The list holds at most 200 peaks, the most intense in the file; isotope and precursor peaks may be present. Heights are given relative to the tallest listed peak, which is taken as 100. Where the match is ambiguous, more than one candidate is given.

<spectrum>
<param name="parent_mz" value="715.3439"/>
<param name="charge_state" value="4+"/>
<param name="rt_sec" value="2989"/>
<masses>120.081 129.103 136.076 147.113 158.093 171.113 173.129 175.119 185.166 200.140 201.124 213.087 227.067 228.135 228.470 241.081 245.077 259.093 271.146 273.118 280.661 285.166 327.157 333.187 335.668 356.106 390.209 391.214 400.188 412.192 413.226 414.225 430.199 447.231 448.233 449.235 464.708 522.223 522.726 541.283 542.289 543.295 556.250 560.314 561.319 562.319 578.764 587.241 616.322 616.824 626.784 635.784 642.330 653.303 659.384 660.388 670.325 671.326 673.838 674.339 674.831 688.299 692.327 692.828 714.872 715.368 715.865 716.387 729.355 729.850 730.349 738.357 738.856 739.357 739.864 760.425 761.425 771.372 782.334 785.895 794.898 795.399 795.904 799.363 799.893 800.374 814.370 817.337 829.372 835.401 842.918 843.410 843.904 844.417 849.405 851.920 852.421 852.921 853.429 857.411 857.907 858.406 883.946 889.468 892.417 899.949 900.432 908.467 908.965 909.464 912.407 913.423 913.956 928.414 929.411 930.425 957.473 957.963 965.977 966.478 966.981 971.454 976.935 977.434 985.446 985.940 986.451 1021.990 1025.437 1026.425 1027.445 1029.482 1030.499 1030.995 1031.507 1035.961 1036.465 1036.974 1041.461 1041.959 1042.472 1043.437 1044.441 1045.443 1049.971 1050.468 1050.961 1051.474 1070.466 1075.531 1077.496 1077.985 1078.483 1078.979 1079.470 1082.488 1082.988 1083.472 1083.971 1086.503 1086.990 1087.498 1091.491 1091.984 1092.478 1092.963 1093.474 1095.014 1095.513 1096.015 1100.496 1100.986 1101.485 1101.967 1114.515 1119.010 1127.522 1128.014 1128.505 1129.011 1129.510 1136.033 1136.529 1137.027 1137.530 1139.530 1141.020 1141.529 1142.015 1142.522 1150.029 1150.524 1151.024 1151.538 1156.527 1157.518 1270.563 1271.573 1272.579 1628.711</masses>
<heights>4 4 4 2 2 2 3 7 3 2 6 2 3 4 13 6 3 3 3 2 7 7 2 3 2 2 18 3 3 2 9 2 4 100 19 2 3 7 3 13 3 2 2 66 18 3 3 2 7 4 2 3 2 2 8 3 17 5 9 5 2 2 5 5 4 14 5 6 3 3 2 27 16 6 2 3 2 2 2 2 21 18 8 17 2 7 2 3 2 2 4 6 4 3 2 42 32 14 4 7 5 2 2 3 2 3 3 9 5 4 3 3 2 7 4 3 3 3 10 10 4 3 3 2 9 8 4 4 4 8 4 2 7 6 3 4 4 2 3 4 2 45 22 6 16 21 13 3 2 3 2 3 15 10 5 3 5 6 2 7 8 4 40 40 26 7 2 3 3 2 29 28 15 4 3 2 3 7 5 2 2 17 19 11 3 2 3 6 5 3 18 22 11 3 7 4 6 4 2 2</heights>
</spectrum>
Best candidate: RQQQEEEDLNLEDRGEETVLGGGTR (very high)
Formula: C114H188N38O48
Theoretical neutral mass: 2857.3438 Da
Precursor mass error: +0.9 ppm
Backbone bonds with an ion: 21 of 24
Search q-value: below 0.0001
Protein: G patch domain-containing protein 4 (GPATCH4, Q5T3I0)
Residues: 339-363
Taxon: Homo sapiens
Observed mass: 2857.346 Da
Order not fixed by the main ion series: R1-Q2, G15-E16, G23-T24
Fragment assignments: y(1)-NH3 (158.093), internal LG (171.113), internal TV-CO (173.129), y(1) (175.119), internal LN-CO (200.140), internal TV (201.124), internal ED-H2O (227.067), internal LN (228.135), internal EE-H2O (241.081), internal ED (245.077), internal EE (259.093), b(4) 2+ (271.146), internal GGGT (273.118), y(6) 2+ (280.661), b(2) (285.166), b(5)-NH3 2+ (327.157), y(3) (333.187), b(5) 2+ (335.668), y(4) (390.209), y(4) M+1 (391.214), b(6) 2+ (400.188), b(3) (413.226), y(5)-NH3 (430.199), y(5) (447.231), y(5) M+1 (448.233), y(5) M+2 (449.235), b(7) 2+ (464.708), b(8) 2+ (522.223), b(8) 2+ M+1 (522.726), b(4) (541.283), b(4) M+1 (542.289), b(4) M+2 (543.295), y(6) (560.314), y(6) M+1 (561.319), y(6) M+2 (562.319), b(9) 2+ (578.764), y(12) 2+ (616.322), y(12) 2+ M+1 (616.824), b(10)-H2O 2+ (626.784), b(10) 2+ (635.784), a(5) (642.330), b(5)-NH3 (653.303), y(7) (659.384), y(7) M+1 (660.388), b(5) (670.325), b(5) M+1 (671.326), y(13) 2+ (673.838), y(13) 2+ M+1 (674.339), b(11) 2+ (692.327), b(11) 2+ M+1 (692.828), y(14)-H2O 2+ (729.355), y(14)-NH3 2+ (729.850), y(14)-NH3 2+ M+1 (730.349), y(14) 2+ (738.357), y(14) 2+ M+1 (738.856), y(14) 2+ M+2 (739.357), y(14) 2+ M+3 (739.864), y(8) (760.425), y(8) M+1 (761.425), a(6) (771.372), b(6)-NH3 (782.334), y(15)-H2O 2+ (785.895), y(15) 2+ (794.898), y(15) 2+ M+1 (795.399), y(15) 2+ M+2 (795.904), b(6) (799.363), b(13) 2+ (814.370), y(16)-H2O 2+ (842.918), y(16)-NH3 2+ (843.410), y(16) 2+ (851.920), y(16) 2+ M+1 (852.421), y(16) 2+ M+2 (852.921), y(16) 2+ M+3 (853.429), y(9) (889.468), b(14) 2+ (892.417), y(17)-NH3 2+ (899.949), y(17) 2+ (908.467), y(17) 2+ M+1 (908.965), y(17) 2+ M+2 (909.464), b(15)-NH3 2+ (912.407), b(7) (928.414), b(7) M+1 (929.411), y(18)-NH3 2+ (957.473), y(18) 2+ (965.977), y(18) 2+ M+1 (966.478), y(18) 2+ M+2 (966.981), b(16)-NH3 2+ (976.935), b(16)-NH3 2+ M+1 (977.434), b(16) 2+ (985.446), b(16) 2+ M+1 (985.940), y(19)-NH3 2+ (1021.990), b(8)-H2O (1025.437), b(8)-NH3 (1026.425), y(19) 2+ (1030.499), y(19) 2+ M+1 (1030.995), b(17)-NH3 2+ (1041.461), b(17)-NH3 2+ M+1 (1041.959), b(8) (1043.437), b(8) M+1 (1044.441), b(8) M+2 (1045.443), b(17) 2+ (1049.971), b(17) 2+ M+1 (1050.468), b(17) 2+ M+2 (1050.961), y(11) (1075.531), y(20)-NH3 2+ (1086.503), b(18)-H2O 2+ (1091.491), b(18)-H2O 2+ M+1 (1091.984), b(18)-H2O 2+ M+2 (1092.478), y(20) 2+ (1095.014), y(20) 2+ M+1 (1095.513), y(20) 2+ M+2 (1096.015), b(18) 2+ (1100.496), b(19)-H2O 2+ (1141.020), b(19)-H2O 2+ M+1 (1141.529), b(19) 2+ (1150.029), b(19) 2+ M+1 (1150.524), b(19) 2+ M+2 (1151.024), b(9) (1156.527), b(10) (1270.563), b(10) M+1 (1271.573), b(10) M+2 (1272.579)

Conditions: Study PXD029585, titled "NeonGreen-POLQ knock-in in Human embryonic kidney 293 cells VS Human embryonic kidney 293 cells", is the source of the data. Material from Homo sapiens was analysed. Cleavage enzyme: trypsin. The mass spectrometer used was Orbitrap Exploris 480, with HCD as the fragmentation method.